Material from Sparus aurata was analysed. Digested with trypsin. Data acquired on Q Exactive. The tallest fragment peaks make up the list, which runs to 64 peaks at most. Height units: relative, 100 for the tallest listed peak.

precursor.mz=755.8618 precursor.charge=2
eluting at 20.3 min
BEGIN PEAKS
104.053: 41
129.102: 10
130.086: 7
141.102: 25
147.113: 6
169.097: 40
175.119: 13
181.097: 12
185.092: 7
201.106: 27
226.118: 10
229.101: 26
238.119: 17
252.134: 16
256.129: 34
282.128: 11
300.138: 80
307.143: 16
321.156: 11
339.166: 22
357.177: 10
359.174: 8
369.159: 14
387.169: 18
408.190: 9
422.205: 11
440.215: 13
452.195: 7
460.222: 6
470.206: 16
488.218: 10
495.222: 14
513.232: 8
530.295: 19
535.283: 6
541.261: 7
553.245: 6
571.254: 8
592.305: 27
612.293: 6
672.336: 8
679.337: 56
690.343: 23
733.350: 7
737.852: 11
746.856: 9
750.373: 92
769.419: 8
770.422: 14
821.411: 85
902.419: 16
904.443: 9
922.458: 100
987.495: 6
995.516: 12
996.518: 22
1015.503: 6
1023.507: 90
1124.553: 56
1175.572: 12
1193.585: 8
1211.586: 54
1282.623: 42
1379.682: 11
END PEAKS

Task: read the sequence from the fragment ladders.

Precursor m/z = 755.8618, charge = 2+, neutral mass = 1509.709 Da.

y-ion series, C-terminus onward, starting at 19.018 (water plus a proton):
y1 175.119: +156.101 = R
y? 535.283: +360.164 = a stretch of undetermined residues
y? 592.305: +57.022 = G
y? 679.337: +87.032 = S
y? 750.373: +71.036 = A
y? 821.411: +71.038 = A
y? 922.458: +101.047 = T
y? 1023.507: +101.049 = T
y? 1124.553: +101.046 = T
y? 1211.586: +87.033 = S
y? 1282.623: +71.037 = A
y? 1379.682: +97.059 = P
Final y -> MH+: 131.03 = M

b series, N-terminal end first, starting from the mass of a proton (1.007):
b2 229.101: +228.094 = maybe D + L/I, or E + V, or M + P, or N + N; order not shown
b3 300.138: +71.037 = A
b4 387.169: +87.031 = S
b5 488.218: +101.049 = T

From these steps alone: MPASTTTAASG<360.164>R.

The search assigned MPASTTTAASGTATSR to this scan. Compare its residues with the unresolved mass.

The gap of 360.164 is TATS, calculated 360.164.
Whole peptide: calculated 1509.709 Da, measured 1509.709.

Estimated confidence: very high, 99%
Explained peaks:
y10 922.458
y8 750.373
y11 1023.507
y9 821.411
b3 300.138
y12 1124.553
y7 679.337
y13 1211.586
y14 1282.623
immonium M 104.053
internal-PA 169.097
internal-PAS 256.129
y6 592.305
a2 201.106
b2 229.101
internal-PA-CO 141.102
y15^2 690.343
b4 387.169
internal-PAS-H2O 238.119
b5-H2O 470.206
b4-H2O 369.159
y1 175.119
b3-H2O 282.128
y15 1379.682
b5 488.218
internal-PAST 357.177
precursor-H2O^2 746.856
y10-H2O 904.443
a4 359.174
b6-H2O 571.254
y13-H2O 1193.585
y8-NH3 733.350
y5 535.283
a5 460.222